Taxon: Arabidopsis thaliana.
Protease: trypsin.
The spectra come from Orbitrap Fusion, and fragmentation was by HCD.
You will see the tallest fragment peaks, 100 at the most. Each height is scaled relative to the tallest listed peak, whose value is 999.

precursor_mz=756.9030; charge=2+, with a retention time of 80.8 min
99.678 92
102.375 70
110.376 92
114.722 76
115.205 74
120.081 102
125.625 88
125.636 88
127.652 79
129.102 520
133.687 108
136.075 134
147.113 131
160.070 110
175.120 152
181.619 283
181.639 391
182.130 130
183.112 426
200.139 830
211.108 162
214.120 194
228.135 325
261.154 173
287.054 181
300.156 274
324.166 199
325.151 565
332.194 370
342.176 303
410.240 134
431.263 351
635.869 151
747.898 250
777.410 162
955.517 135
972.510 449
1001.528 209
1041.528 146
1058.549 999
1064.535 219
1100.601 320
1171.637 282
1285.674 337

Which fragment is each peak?
1058.549 is y(10) | 200.139 is a(2) | 325.151 is b(3)-NH3 | 129.102 is y(1)-H2O | 332.194 is y(3) | 431.263 is y(4) | 1285.674 is y(12) | 228.135 is b(2) | 342.176 is b(3) | 1171.637 is y(11) | 747.898 is prec-H2O²⁺ | 1064.535 is b(10)-H2O | 1001.528 is y(9) | 324.166 is b(3)-H2O | 214.120 is VN internal | 261.154 is y(2) | 211.108 is b(2)-NH3 | 1041.528 is y(10)-NH3 | 147.113 is y(1)

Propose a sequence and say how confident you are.
QVNIGNVDELVANK [0.99]

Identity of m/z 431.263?
Ion y(4) is the peak at m/z 431.263: the last 4 residues (VANK), charge 1+.